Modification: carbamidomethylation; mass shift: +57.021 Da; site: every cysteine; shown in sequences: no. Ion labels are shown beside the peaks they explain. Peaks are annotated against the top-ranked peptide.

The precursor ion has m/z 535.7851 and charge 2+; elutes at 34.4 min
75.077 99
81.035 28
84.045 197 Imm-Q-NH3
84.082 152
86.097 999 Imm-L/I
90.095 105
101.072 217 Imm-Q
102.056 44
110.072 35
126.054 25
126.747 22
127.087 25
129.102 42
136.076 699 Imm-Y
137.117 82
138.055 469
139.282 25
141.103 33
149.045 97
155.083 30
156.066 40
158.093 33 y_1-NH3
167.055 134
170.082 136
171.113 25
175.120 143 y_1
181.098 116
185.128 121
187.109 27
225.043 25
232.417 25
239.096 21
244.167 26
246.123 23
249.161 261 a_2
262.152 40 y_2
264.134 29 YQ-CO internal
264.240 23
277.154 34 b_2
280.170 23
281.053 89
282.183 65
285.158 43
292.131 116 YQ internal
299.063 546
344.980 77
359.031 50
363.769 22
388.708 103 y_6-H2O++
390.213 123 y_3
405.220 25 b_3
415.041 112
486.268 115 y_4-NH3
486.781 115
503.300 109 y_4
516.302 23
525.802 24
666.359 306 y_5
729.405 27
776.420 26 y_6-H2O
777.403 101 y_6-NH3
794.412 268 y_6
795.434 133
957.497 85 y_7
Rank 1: IYQYIQSR - high, 99%
Mass error: +0.0 ppm | Share of listed intensity explained: 54% | Bonds covered: 7 of 7 | Neutral mass: 1069.556 Da | Order not shown by the fragments: none

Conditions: The sample comes from Homo sapiens. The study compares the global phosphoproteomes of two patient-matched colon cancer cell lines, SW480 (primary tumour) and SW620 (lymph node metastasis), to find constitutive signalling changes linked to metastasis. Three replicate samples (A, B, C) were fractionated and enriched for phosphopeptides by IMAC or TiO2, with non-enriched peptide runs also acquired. Proteins were proteolysed with trypsin. Spectra were acquired by HCD fragmentation.